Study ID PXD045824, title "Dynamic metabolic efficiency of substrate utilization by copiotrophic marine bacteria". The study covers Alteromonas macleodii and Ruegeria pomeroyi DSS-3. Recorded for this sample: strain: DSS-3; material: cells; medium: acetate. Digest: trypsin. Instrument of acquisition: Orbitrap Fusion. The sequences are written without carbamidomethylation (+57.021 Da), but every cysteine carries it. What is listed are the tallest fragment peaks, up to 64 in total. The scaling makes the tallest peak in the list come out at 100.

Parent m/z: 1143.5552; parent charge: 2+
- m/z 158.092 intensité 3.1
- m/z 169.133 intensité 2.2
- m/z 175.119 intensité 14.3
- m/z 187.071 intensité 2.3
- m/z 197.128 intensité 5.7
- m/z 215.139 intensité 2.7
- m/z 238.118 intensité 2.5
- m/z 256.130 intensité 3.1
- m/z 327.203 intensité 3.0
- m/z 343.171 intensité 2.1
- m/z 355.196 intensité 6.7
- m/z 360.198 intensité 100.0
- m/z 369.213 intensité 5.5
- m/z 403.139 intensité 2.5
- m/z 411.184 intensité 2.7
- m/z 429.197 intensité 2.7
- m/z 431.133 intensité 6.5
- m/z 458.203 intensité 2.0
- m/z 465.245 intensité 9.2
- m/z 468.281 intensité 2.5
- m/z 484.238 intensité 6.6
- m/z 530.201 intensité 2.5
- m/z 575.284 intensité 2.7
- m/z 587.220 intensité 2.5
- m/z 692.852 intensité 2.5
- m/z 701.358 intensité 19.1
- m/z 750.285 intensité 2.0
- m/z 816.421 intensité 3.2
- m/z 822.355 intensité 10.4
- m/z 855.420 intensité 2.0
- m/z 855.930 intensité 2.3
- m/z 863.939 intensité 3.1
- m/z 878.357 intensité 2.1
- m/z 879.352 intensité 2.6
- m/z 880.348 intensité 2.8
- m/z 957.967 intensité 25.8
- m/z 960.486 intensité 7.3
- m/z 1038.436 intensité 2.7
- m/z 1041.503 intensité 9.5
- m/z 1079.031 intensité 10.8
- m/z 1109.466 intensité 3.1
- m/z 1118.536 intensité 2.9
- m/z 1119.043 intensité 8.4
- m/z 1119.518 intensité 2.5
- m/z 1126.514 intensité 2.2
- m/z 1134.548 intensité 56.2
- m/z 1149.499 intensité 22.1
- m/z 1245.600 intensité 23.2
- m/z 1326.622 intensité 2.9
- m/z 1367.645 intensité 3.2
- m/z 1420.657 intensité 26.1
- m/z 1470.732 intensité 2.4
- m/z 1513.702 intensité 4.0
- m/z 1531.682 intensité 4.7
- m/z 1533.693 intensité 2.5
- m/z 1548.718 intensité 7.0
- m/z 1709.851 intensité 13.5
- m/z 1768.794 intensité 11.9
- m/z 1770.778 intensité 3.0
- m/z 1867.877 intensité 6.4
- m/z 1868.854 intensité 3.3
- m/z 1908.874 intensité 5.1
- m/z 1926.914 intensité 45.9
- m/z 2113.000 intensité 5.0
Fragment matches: 360.198 -> y4; 1134.548 -> precursor-H2O++; 1926.914 -> b18; 957.967 -> y19++; 1245.600 -> y13; 701.358 -> y14++; 175.119 -> y1; 1709.851 -> y17-NH3; 1079.031 -> y21++; 1041.503 -> b9; 960.486 -> y10; 197.128 -> internal-PV; 863.939 -> y17++; 158.092 -> y1-NH3; 1326.622 -> b12; 215.139 -> a2; 429.197 -> b4; 411.184 -> b4-H2O; 187.071 -> internal-EG; 169.133 -> internal-PV-CO; 343.171 -> y4-NH3; 458.203 -> y5-NH3; 855.420 -> y17-NH3++
Rank 1: EIEGMPVERPGMPGIAFDAGGR - fairly high, 90%
Mods: none | Elemental formula: C98H156N28O31S2 | Theoretical neutral mass: 2285.0933 Da | Matched intensity: 63% | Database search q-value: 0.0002 | Taxon: Ruegeria pomeroyi